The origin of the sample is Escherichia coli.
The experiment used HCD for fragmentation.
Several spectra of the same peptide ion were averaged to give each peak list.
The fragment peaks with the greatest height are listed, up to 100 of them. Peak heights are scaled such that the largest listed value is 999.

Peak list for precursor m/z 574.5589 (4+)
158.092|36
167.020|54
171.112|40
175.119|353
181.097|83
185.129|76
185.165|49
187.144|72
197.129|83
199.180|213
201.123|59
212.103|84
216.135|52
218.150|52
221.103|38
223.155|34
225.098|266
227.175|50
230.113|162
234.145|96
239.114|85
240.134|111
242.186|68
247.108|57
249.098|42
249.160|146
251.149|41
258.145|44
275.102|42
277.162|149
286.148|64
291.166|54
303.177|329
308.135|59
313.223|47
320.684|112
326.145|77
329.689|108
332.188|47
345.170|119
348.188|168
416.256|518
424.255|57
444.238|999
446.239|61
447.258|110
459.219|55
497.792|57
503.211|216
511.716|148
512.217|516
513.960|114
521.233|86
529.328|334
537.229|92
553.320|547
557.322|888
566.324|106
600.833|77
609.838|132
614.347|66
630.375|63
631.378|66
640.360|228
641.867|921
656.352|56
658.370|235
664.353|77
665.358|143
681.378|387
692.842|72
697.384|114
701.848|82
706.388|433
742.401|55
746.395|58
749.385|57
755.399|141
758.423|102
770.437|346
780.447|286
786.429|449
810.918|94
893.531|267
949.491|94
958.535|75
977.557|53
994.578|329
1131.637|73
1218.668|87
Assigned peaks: 444.238 -> b(4); 557.322 -> b(5); 553.320 -> y(4); 416.256 -> y(3); 786.429 -> b(7); 681.378 -> y(5); 175.119 -> y(1); 529.328 -> a(5); 303.177 -> y(2); 994.578 -> y(8); 780.447 -> y(6); 893.531 -> y(7); 225.098 -> internal-SH; 658.370 -> b(6); 640.360 -> b(6)-H2O; 230.113 -> internal-TQ; 277.162 -> y(4)²⁺; 665.358 -> y(11)-NH3²⁺; 755.399 -> y(12)²⁺; 609.838 -> y(10)²⁺; 345.170 -> b(3); 320.684 -> b(6)-H2O²⁺; 329.689 -> b(6)²⁺; 566.324 -> y(9)²⁺; 758.423 -> a(7); 810.918 -> y(13)-NH3²⁺; 949.491 -> b(8); 1218.668 -> y(10); 521.233 -> internal-TQYQ; 239.114 -> internal-HT; 212.103 -> internal-TQ-H2O; 701.848 -> b(12)²⁺; 326.145 -> internal-SHT; 664.353 -> y(5)-NH3; 600.833 -> y(10)-H2O²⁺; 1131.637 -> y(9); 692.842 -> b(12)-H2O²⁺; 286.148 -> y(2)-NH3; 630.375 -> a(6); 308.135 -> internal-SHT-H2O; 746.395 -> y(12)-H2O²⁺; 497.792 -> y(8)²⁺; 749.385 -> b(13)-H2O²⁺; 977.557 -> y(8)-NH3; 251.149 -> internal-HI; 221.103 -> internal-HT-H2O; 158.092 -> y(1)-NH3; 223.155 -> internal-HI-CO
Peptide call: RMGVITQYQSHTLVQHIQR
Probability correct: 0.99
Modifications: none; Formula: C99H163N33O28S; Calculated monoisotopic mass: 2294.2066 Da; Share of listed intensity explained: 64%; Bonds covered: 16 of 18; From protein: Glucose-1-phosphate adenylyltransferase (glgC, P0A6V1); Position in protein: 68-86; Taxon: Escherichia coli